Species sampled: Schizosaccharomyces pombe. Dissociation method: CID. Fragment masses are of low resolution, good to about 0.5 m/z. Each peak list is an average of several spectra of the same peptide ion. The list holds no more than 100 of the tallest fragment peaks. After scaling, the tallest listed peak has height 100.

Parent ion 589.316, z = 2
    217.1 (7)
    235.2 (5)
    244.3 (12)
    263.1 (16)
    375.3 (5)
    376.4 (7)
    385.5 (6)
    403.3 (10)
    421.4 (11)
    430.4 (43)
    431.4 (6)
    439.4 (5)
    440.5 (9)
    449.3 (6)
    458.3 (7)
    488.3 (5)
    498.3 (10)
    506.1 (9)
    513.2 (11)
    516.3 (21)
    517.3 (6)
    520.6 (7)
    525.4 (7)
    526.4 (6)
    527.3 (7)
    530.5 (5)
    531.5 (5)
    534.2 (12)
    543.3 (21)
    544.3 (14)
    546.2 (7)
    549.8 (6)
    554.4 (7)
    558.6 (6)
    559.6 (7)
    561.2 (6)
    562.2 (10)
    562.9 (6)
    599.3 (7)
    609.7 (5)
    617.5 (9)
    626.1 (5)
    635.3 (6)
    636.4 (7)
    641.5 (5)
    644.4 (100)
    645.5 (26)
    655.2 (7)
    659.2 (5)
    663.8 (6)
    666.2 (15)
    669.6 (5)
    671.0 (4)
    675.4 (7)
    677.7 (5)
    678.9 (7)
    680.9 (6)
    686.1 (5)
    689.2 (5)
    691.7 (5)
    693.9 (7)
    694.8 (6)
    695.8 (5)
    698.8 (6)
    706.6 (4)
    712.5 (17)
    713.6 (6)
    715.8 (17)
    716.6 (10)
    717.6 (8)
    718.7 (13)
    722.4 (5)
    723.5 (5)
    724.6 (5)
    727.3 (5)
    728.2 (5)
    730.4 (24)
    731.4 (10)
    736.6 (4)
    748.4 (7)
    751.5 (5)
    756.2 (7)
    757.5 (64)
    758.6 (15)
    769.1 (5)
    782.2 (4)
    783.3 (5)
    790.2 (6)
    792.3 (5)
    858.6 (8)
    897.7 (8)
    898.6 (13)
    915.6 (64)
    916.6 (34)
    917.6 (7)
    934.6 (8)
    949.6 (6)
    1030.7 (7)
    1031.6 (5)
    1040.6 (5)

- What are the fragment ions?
  - y2, 244.3
- y3, 430.4
- y4, 543.3
- y5, 644.4
- y6, 757.5
- y7, 858.6
- y8, 915.6
- y9, 1030.7
- b2, 263.1
- b4, 421.4
- b5, 534.2
- b6, 635.3
- b7, 748.4
- b8, 934.6
- y4-H2O, 525.4
- y8-NH3, 898.6
- b4-H2O, 403.3
- b5-H2O, 516.3
- b7-H2O, 730.4
- a2, 235.2
- y3 iso1, 431.4
- b5-H2O iso1, 517.3
- y5 iso1, 645.5
- b7-H2O iso1, 731.4
- y6 iso1, 758.6
- y8 iso1, 916.6

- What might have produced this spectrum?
  FDGTITIWPK
Confidence: high, 99%